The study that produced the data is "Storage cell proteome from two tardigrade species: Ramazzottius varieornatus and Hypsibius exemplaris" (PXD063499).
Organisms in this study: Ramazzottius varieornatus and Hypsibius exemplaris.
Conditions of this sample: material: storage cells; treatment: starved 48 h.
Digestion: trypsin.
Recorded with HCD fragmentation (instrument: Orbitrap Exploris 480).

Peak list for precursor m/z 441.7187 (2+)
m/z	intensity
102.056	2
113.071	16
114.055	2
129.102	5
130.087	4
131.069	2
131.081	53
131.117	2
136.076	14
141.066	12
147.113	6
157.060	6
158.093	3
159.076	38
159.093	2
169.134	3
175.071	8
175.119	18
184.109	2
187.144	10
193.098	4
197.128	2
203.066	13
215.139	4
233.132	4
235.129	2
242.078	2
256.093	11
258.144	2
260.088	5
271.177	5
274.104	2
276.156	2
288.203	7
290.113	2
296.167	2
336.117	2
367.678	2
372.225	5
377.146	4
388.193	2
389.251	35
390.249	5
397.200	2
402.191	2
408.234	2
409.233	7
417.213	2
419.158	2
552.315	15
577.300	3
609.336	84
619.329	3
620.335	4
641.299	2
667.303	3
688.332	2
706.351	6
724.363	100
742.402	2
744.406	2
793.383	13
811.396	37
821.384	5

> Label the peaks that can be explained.
y6 at 724.363; y5 at 609.336; a2 at 131.081; b2 at 159.076; y7 at 811.396; y3 at 389.251; y1 at 175.119; y4 at 552.315; immonium Y at 136.076; int SD at 203.066; y7-18 at 793.383; b2-18 at 141.066; b3-18 at 256.093; int TL-28 at 187.144; int SD-28 at 175.071; y2 at 288.203; y6-18 at 706.351; int SDG at 260.088; y2-17 at 271.177; y3-17 at 372.225; int TL at 215.139; y1-17 at 158.093; y5-18^2 at 296.167; b3 at 274.104; int SDG-18 at 242.078; y7-18^2 at 397.200; int TL-18 at 197.128; int DGY at 336.117

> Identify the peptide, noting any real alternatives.
ASDGYTLR (0.99)

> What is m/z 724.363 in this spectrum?
Peak m/z 724.363 -> y6: the last 6 residues (DGYTLR), charge 1+.

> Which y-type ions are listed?
y1, y2, y3, y4, y5, y6 and y7.

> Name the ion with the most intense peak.
Ion y6 is the peak at m/z 724.363: the last 6 residues (DGYTLR), charge 1+.

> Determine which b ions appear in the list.
b2 and b3.